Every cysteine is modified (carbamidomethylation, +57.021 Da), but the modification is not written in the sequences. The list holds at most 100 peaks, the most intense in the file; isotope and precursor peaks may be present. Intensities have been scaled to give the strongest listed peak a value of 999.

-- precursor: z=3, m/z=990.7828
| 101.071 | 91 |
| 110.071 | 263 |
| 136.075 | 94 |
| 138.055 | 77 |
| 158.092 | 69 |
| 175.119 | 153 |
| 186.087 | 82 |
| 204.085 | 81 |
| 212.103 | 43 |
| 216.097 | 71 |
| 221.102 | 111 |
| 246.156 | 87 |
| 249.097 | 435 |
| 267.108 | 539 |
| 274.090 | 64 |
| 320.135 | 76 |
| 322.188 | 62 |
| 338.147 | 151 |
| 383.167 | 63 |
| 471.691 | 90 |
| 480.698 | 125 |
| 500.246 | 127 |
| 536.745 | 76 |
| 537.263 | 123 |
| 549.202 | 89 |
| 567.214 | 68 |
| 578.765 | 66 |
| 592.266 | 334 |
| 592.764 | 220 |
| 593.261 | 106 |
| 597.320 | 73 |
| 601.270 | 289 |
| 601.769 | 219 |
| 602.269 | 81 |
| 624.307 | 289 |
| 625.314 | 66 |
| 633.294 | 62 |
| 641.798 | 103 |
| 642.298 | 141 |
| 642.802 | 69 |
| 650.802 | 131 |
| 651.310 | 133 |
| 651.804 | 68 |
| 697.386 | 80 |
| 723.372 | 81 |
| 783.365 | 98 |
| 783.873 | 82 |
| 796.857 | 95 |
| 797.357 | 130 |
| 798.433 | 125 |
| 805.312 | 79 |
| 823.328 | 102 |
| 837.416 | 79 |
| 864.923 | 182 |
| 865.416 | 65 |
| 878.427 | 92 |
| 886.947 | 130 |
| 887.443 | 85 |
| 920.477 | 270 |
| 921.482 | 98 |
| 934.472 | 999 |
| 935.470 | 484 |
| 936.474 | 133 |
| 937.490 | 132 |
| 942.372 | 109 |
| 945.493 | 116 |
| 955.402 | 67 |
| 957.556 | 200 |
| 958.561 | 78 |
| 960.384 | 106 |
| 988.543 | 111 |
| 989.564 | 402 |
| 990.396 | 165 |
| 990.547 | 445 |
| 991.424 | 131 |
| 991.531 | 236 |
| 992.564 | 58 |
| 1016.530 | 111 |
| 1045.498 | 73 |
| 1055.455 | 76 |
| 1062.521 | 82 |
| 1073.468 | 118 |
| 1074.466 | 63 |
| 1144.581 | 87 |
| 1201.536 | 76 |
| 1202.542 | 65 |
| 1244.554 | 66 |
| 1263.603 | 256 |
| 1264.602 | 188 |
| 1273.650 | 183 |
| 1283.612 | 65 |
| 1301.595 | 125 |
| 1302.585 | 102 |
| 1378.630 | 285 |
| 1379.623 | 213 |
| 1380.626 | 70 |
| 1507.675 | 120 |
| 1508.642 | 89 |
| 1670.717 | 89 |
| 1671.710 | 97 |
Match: EHANDQQHIQVYEN(+0.98)GGSQPNVSSQFR
ID confidence: 99%
Chemical formula: C124H184N40O46 | Monoisotopic mass: 2969.3288 Da | Bond coverage: 18 of 25 | Protein: Testis-expressed protein 10 (TEX10, Q9NXF1) | Protein positions: 271-296 | Organism: Homo sapiens
Peak annotations: 101.07 Q immonium; 110.07 H immonium; 136.08 Y immonium; 158.09 y1-NH3; 175.12 y1; 186.09 AN internal; 212.10 PN internal; 216.10 SQ internal; 249.10 b2-H2O; 267.11 b2; 320.14 b3-H2O; 322.19 y2; 338.15 b3; 471.69 b8-H2O^2+; 480.70 b8^2+; 549.20 b5-H2O; 567.21 b5; 592.27 b10-H2O^2+; 592.76 b10-H2O^2+ iso1; 593.26 b10-H2O^2+ iso2; 601.27 b10^2+; 601.77 b10^2+ iso1; 602.27 b10^2+ iso2; 624.31 y5; 625.31 y5 iso1; 641.80 b11-H2O^2+; 642.30 b11-NH3^2+; 642.80 b11-NH3^2+ iso1; 650.80 b11^2+; 723.37 y6; 796.86 b13^2+; 797.36 b13^2+ iso1; 805.31 b7-H2O; 823.33 b7; 837.42 y7; 934.47 y8; 935.47 y8 iso1; 936.47 y8 iso2; 942.37 b8-H2O; 960.38 b8; 1045.50 y9-NH3; 1055.46 b9-H2O; 1062.52 y9; 1073.47 b9; 1074.47 b9 iso1; 1201.54 b10; 1202.54 b10 iso1; 1263.60 y12; 1264.60 y12 iso1; 1378.63 y13; 1379.62 y13 iso1; 1380.63 y13 iso2; 1507.68 y14; 1670.72 y15; 1671.71 y15 iso1

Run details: The sample comes from Homo sapiens. Recorded for this sample: run type: fraction series; strain: MHCC97H; material: cells; health: hepatocellular carcinoma; method: Q Exactive, data-dependent LC-MS/MS. Ion dissociation was performed by HCD.